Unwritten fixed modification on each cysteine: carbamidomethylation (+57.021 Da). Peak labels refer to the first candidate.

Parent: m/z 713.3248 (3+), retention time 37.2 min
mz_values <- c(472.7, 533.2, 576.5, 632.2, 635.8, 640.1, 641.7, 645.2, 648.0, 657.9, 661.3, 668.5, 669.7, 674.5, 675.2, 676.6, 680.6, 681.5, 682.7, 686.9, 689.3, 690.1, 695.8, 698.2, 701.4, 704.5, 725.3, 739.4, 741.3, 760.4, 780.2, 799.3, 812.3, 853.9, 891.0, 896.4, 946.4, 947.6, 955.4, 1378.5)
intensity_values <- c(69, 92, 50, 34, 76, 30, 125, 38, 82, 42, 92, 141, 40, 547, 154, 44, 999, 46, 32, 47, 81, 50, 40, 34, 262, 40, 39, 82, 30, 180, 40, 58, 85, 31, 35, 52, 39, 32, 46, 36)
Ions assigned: b15-H2O^2 = 680.6, y7 = 760.4, y6 = 661.3, y5 = 533.2, b16^2 = 739.4, b19^2 = 896.4, y20^2 = 955.4, y20-H2O^2 = 946.4, b15 = 1378.5, y19^2 = 891.0
Putative IDs:
1. DLEGDGASSSSSATIVQDADGR, probability 90%
Elemental formula: C83H136N26O40
Monoisotopic mass: 2136.9407 Da
Mass error: +5.5 ppm
Matched intensity: 41%
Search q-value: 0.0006
Protein: Nesprin-2 (Syne2, Q6ZWQ0)
Location: 4137-4158
Protein's organism: Mus musculus
Precursor neutral mass: 2136.953 Da
Residues whose order the peaks leave open: D1-L2, G4-I15, D18-A19, D20-R22

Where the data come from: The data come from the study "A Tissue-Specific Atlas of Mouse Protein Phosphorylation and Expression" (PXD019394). Material from Mus musculus was analysed. Sample conditions: run type: fraction series; material: testis; extract: phosphopeptides, SCX-IMAC enrichment; fraction: 6. enzyme=trypsin. Measured on LTQ Orbitrap (CID). Expect fragment mass errors of up to 0.5 m/z.